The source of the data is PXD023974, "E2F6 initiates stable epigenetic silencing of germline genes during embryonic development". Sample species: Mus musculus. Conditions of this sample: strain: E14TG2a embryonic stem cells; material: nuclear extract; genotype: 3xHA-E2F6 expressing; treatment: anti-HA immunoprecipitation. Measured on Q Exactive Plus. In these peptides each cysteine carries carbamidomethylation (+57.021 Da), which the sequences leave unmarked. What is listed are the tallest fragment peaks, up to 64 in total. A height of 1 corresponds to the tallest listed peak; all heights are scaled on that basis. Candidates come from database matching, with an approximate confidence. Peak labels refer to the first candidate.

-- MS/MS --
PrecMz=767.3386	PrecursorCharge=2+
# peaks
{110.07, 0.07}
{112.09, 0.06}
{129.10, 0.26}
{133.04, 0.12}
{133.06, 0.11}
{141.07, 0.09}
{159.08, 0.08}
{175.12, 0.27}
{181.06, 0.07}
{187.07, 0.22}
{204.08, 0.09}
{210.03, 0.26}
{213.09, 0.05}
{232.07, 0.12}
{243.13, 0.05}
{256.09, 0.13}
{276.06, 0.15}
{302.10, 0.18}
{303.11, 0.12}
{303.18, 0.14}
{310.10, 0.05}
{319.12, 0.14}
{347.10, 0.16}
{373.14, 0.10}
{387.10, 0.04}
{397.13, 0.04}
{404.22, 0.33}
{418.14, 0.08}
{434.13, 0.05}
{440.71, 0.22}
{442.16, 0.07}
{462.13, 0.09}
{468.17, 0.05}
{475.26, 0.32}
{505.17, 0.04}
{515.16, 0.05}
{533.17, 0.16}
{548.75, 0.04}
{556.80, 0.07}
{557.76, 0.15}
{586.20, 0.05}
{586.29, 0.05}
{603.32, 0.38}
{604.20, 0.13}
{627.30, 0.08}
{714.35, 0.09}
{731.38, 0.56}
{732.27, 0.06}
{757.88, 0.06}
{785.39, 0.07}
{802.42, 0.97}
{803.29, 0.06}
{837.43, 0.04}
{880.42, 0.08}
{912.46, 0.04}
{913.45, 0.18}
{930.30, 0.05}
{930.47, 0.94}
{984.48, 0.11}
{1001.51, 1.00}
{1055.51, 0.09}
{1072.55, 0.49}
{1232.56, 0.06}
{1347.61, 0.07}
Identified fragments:
m/z 175.12: y(1)+
m/z 303.18: y(2)+
m/z 404.22: y(3)+
m/z 475.26: y(4)+
m/z 603.32: y(5)+
m/z 731.38: y(6)+
m/z 802.42: y(7)+
m/z 930.47: y(8)+
m/z 1001.51: y(9)+
m/z 1072.55: y(10)+
m/z 1347.61: y(12)+
m/z 187.07: b(2)+
m/z 302.10: b(3)+
m/z 462.13: b(4)+
m/z 533.17: b(5)+
m/z 604.20: b(6)+
m/z 803.29: b(8)+
m/z 586.29: y(5)-NH3+
m/z 714.35: y(6)-NH3+
m/z 785.39: y(7)-NH3+
m/z 912.46: y(8)-H2O+
m/z 913.45: y(8)-NH3+
m/z 984.48: y(9)-NH3+
m/z 1055.51: y(10)-NH3+
m/z 515.16: b(5)-H2O+
m/z 586.20: b(6)-H2O+
m/z 159.08: a(2)+
m/z 434.13: a(4)+
m/z 505.17: a(5)+
m/z 204.08: CA-CO internal
m/z 232.07: CA internal
m/z 276.06: DC internal
m/z 303.11: CAA internal
m/z 347.10: DCA internal
m/z 418.14: DCAA internal
m/z 112.09: immonium R-NH3
m/z 133.04: immonium C(cam)
Possible identities:
- GEDCAAQAQQATQR: 99%
PTMs: only the fixed ones; Elemental formula: C58H96N22O25S; Calculated mass: 1532.6638 Da; Mass error: -0.7 ppm; Matched intensity: 77%; Backbone bonds with an ion: 12 of 13; From protein: Leucine zipper putative tumor suppressor 2 (Lzts2, Q91YU6); Location: 371-384; Species: Mus musculus